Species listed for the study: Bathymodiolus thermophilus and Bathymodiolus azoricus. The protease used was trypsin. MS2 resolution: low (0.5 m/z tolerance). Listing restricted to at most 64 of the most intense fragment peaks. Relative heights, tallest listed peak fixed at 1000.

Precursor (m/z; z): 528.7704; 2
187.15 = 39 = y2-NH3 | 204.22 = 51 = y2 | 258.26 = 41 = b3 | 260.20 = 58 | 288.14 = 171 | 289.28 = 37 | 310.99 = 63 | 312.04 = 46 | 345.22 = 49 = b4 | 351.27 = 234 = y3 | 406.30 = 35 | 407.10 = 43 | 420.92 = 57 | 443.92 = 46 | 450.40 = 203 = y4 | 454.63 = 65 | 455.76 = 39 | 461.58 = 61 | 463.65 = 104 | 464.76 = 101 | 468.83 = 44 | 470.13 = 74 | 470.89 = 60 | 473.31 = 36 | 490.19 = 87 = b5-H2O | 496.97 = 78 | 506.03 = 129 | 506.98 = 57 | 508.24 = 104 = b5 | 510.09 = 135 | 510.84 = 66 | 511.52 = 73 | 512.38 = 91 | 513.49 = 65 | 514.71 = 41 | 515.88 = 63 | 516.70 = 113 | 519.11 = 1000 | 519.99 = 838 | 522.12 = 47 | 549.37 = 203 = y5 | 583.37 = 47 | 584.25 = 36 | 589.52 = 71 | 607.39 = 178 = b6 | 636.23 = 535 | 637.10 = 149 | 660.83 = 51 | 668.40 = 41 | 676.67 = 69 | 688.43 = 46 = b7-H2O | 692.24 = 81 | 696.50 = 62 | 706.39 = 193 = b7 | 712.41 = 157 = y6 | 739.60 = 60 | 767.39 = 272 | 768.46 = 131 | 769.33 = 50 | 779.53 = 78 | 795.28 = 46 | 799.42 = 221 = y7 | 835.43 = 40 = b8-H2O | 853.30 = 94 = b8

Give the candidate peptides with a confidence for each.
AGESYVVFGK
Confidence in the match: 99%

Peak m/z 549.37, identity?
It is y5 at m/z 549.37: the last 5 residues (VVFGK), charge 1+.

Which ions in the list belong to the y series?
y2, y3, y4, y5, y6 and y7.

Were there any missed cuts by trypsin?
Count: 0.